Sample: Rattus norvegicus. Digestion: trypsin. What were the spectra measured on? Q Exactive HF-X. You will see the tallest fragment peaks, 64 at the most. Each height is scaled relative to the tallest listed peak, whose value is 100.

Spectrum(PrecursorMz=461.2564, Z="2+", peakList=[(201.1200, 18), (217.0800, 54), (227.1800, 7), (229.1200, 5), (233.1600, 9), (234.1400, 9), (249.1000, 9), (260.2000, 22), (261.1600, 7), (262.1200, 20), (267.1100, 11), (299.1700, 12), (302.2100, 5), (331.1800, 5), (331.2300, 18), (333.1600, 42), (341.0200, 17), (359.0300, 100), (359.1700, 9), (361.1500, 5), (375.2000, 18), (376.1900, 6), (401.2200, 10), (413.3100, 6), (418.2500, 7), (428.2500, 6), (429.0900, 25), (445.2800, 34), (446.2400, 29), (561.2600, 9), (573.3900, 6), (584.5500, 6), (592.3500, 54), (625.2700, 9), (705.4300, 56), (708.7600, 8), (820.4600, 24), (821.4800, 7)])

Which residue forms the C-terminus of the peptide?
K = lysine.

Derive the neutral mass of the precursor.
920.498 Da. Working: subtract the proton mass 1.00728 from the m/z, then multiply by 2.

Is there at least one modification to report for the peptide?
No, nothing to report.

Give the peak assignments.
y_2 at 260.2000, y_5 at 592.3500, y_6 at 705.4300, y_7 at 820.4600, b_2 at 217.0800, internal IQG at 299.1700, internal QGF at 333.1600, internal IQGF at 446.2400

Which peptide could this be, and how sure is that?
{"TDIQGFLK": "98%"}

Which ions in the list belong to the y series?
y2, y5, y6 and y7.